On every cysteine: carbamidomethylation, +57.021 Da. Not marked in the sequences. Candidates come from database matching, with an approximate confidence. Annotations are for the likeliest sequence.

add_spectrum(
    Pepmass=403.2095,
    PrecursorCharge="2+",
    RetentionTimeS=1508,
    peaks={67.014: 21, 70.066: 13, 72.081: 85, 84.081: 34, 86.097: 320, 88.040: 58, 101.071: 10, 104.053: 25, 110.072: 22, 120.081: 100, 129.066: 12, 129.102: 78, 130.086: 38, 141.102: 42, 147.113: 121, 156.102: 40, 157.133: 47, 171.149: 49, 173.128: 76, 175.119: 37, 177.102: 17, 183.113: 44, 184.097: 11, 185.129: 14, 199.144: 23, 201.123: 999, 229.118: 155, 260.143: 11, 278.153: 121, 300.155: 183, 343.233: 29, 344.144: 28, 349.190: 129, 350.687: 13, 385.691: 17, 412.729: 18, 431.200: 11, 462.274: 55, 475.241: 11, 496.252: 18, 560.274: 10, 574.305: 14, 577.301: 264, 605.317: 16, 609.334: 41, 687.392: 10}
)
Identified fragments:
* 147.113 = y1+
* 278.153 = y2+
* 349.190 = y3+
* 462.274 = y4+
* 577.301 = y5+
* 229.118 = b2+
* 344.144 = b3+
* 129.102 = y1-H2O+
* 130.086 = y1-NH3+
* 260.143 = y2-H2O+
* 560.274 = y5-NH3+
* 88.040 = a1+
* 201.123 = a2+
* 157.133 = int. IA-CO
* 185.129 = int. IA
* 300.155 = int. DIA
* 84.081 = immonium K-NH3
* 86.097 = immonium L/I
* 104.053 = immonium M
Top candidate: DIDIAMK [98%]
Modified residues: none
Elemental formula: C34H60N8O12S
Monoisotopic mass: 804.4051 Da
Precursor mass error: -0.9 ppm
Matched intensity: 77%
Precursor neutral mass: 804.404 Da

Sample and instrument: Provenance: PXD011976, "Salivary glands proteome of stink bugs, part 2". The sample was prepared from Nezara viridula. The sample: material: salivary glands; sex and stage: mature female; extract: soluble protein extract, trypsin digest. The proteins were cleaved with trypsin. Instrument: Q Exactive Plus.